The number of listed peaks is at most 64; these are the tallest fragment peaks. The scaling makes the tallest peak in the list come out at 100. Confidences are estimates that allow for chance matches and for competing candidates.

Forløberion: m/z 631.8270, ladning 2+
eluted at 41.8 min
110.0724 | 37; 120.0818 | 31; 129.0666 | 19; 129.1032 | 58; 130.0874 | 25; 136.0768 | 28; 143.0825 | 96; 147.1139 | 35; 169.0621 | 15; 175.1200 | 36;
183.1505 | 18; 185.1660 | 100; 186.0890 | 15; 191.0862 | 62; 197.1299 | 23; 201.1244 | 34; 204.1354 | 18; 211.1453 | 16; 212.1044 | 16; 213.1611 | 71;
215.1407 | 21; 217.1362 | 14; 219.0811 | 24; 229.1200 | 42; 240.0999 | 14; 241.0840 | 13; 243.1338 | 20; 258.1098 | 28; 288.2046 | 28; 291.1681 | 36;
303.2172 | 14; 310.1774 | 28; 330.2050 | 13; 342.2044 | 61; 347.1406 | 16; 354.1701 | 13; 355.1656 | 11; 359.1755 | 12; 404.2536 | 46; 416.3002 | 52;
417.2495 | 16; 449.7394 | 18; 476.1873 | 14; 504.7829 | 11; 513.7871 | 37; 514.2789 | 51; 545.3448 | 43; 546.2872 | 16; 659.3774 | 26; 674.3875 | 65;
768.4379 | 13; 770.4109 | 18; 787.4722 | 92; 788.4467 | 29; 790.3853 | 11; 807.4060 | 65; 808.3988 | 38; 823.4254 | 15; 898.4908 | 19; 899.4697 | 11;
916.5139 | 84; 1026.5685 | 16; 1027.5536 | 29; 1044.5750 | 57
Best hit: SMQELEELRK
Chance of being right: 99%
PTMs: none; Formula: C52H91N15O19S; Precursor error: +4.6 ppm; Intensity explained: 38%; Bond coverage: 8 of 9; Protein match: Gamma-tubulin complex component 2 (TUBGCP2, Q9BSJ2); Taxon: Homo sapiens
Fragment matches: {"129.1032": "y1-H2O+", "130.0874": "y1-NH3+", "147.1139": "y1+", "191.0862": "a2+", "219.0811": "b2+", "303.2172": "y2+", "347.1406": "b3+", "416.3002": "y3+", "476.1873": "b4+", "513.7871": "y8-H2O++", "514.2789": "y8-NH3++", "545.3448": "y4+", "674.3875": "y5+", "787.4722": "y6+", "916.5139": "y7+", "1026.5685": "y8-H2O+", "1027.5536": "y8-NH3+", "1044.5750": "y8+"}

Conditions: Organism: Homo sapiens. The technique used to fragment the peptides was HCD.